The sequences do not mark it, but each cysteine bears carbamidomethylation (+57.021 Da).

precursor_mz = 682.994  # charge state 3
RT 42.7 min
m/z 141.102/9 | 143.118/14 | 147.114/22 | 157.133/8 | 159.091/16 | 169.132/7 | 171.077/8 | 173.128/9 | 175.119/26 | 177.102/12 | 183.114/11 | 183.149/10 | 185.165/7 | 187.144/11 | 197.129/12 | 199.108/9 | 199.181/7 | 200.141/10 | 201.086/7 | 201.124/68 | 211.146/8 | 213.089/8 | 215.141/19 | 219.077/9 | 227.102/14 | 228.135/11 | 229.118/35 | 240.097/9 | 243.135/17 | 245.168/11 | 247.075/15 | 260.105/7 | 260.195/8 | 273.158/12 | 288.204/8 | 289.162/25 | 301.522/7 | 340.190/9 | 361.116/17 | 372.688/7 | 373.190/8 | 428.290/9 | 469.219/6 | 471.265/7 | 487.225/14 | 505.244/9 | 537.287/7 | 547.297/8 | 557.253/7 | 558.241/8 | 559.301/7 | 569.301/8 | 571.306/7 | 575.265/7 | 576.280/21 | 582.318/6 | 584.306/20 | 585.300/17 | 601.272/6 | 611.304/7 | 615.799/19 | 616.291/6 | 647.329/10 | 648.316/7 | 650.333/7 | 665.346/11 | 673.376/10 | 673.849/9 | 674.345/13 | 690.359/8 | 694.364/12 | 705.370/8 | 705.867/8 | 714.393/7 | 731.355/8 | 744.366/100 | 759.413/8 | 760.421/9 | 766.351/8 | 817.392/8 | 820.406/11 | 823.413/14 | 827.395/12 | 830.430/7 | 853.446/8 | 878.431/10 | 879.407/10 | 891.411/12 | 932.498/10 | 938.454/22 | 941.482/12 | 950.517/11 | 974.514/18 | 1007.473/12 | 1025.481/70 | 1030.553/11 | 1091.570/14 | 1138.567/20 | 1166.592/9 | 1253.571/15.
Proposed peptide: DMNLTLEPEIM(ox)PAATDNR (prob. 99%)
Mods: oxidation on M11; Elemental formula: C84H139N23O32S2; Theoretical neutral mass: 2045.9398 Da; Cleavages seen: 9 of 17; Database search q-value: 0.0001; Observed mass: 2045.960 Da; Order not fixed by the main ion series: D1-M2, L4-E7, P8-I10, P12-A13, T15-D16
Fragment matches:
175.119 y(1)
219.077 a(2)
247.075 b(2)
289.162 y(2)
340.190 int(LEP)
361.116 b(3)
372.688 y(7)++
487.225 y(4)-H2O
505.244 y(4)
557.253 b(5)-H2O
576.280 y(5)
615.799 y(11)++
744.366 y(7)
817.392 b(7)
891.411 y(8)
1025.481 b(9)-H2O
1138.567 b(10)-H2O
1166.592 y(11)-CH4SO

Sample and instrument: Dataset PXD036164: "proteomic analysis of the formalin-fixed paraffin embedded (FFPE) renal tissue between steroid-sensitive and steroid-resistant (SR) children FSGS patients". This one is from Homo sapiens. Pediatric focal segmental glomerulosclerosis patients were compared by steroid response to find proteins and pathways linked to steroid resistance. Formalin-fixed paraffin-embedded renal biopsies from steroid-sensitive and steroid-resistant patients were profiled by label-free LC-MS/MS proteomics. Experimental condition: material: kidney biopsy, formalin-fixed paraffin-embedded; clinical group: focal segmental glomerulosclerosis (children). Digestion: trypsin. Which instrument and fragmentation? Q Exactive HF and HCD.